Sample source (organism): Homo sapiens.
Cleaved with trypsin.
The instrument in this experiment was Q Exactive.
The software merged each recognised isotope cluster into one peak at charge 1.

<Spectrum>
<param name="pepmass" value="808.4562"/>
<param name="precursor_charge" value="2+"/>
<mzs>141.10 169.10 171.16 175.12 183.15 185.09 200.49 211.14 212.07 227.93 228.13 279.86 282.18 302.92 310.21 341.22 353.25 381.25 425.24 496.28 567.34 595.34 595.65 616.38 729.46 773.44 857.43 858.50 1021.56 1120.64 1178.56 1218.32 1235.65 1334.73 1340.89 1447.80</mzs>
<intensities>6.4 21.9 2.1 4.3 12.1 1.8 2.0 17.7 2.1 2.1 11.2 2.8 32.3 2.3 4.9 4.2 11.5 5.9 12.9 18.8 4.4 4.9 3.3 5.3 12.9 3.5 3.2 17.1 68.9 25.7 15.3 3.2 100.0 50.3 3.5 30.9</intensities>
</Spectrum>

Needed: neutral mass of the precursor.
M = (m/z − 1.00728) × 2 = 1614.898 Da.

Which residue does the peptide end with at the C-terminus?
Arginine, i.e. R.

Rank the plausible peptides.
APLVDVYELTNLLR 99%

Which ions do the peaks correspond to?
141.10 → a2+
169.10 → b2+
175.12 → y1+
183.15 → internal-PL-CO
211.14 → internal-PL
228.13 → internal-NL
282.18 → b3+
310.21 → internal-PLV
341.22 → internal-NLL
353.25 → a4+
381.25 → b4+
425.24 → internal-PLVD
496.28 → b5+
567.34 → a6+
595.34 → b6+
616.38 → y5+
729.46 → y6+
858.50 → y7+
1021.56 → y8+
1120.64 → y9+
1235.65 → y10+
1334.73 → y11+
1447.80 → y12+

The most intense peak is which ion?
m/z 1235.65 corresponds to y10+, i.e. the last 10 residues (DVYELTNLLR), charge 1+.